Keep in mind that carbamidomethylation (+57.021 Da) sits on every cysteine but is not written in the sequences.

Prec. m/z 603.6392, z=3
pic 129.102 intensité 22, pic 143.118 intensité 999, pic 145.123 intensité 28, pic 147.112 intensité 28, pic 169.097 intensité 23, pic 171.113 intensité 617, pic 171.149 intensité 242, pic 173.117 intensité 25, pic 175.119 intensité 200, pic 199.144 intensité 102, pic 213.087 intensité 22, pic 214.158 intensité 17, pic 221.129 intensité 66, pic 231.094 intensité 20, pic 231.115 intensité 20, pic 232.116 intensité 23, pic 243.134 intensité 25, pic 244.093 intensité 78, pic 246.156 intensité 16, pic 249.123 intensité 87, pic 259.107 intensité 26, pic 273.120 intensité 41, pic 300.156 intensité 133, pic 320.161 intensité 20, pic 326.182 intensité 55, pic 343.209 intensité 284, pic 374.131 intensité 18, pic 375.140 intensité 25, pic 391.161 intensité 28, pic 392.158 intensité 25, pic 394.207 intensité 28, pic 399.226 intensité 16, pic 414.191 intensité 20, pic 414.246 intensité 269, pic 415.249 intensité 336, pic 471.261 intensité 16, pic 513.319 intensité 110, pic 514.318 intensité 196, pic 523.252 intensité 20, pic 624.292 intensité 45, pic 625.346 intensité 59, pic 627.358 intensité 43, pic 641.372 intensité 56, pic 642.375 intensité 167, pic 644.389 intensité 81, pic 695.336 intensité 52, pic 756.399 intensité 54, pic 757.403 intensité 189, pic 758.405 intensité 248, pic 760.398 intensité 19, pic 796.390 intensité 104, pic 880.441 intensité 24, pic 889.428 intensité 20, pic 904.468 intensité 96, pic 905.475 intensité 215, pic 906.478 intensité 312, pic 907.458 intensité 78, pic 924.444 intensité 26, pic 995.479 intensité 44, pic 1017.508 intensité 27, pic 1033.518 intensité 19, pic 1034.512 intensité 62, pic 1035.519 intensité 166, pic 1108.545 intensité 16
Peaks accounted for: 147.112 = y1, 169.097 = y2++, 394.207 = y3, 523.252 = y4, 624.292 = y5, 695.336 = y6, 796.390 = y7, 924.444 = y8, 995.479 = y9, 1108.545 = y10, 199.144 = b2, 471.261 = b5, 129.102 = y1-H2O, 320.161 = y2-NH3, 171.149 = a2
Plausible peptides: {"VVSGQTEIAQTATEGW[Trp->Kynurenin]K": "about even"}
Precursor neutral mass: 1807.896 Da

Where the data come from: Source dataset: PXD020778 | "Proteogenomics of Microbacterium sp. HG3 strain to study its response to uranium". Sample organism: Microbacterium sp. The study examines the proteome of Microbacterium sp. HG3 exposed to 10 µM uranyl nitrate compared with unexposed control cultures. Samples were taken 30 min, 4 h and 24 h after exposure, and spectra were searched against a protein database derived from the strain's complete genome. Proteins were proteolysed with trypsin. For these measurements the instrument was Q Exactive HF.